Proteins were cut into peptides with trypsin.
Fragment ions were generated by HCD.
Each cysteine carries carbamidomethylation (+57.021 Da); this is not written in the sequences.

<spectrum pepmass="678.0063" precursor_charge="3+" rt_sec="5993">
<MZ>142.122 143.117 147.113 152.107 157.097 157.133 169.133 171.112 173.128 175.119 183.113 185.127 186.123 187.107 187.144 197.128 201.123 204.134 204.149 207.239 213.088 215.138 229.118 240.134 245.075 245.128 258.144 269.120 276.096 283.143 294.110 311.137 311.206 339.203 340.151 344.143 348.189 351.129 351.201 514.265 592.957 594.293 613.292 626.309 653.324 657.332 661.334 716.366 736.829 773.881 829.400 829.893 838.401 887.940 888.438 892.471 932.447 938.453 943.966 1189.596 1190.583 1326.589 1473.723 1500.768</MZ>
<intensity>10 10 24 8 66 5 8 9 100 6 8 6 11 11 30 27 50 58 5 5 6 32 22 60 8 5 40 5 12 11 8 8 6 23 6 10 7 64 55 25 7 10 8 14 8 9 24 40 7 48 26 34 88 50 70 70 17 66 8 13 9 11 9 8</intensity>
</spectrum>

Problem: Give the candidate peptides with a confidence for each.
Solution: (+43.01)-LTVEDLEKERDFYFGK
Chance of being right: 99%

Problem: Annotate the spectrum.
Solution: 173.128: TV-CO internal | 838.401: y(13)++ | 888.438: y(14)++ M+1 | 938.453: y(15)++ | 157.097: b(1)+ | 240.134: b(2)-H2O+ | 204.134: y(2)+ | 351.201: y(3)+ | 201.123: TV internal | 887.940: y(14)++ | 773.881: y(12)++ | 716.366: y(11)++ | 258.144: b(2)+ | 829.893: y(13)-NH3++ | 829.400: y(13)-H2O++ | 514.265: y(4)+ | 147.113: y(1)+ | 661.334: y(5)+ | 339.203: b(3)-H2O+ | 229.118: VE internal | 1189.596: y(9)+ | 187.107: y(2)-NH3+ | 283.143: FY-CO internal | 186.123: y(2)-H2O+ | 344.143: VED internal | 245.075: ED internal | 311.137: FY internal | 183.113: TV-H2O internal

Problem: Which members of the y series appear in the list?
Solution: y1, y2, y3, y4, y5, y9, y11, y12, y13, y14 and y15.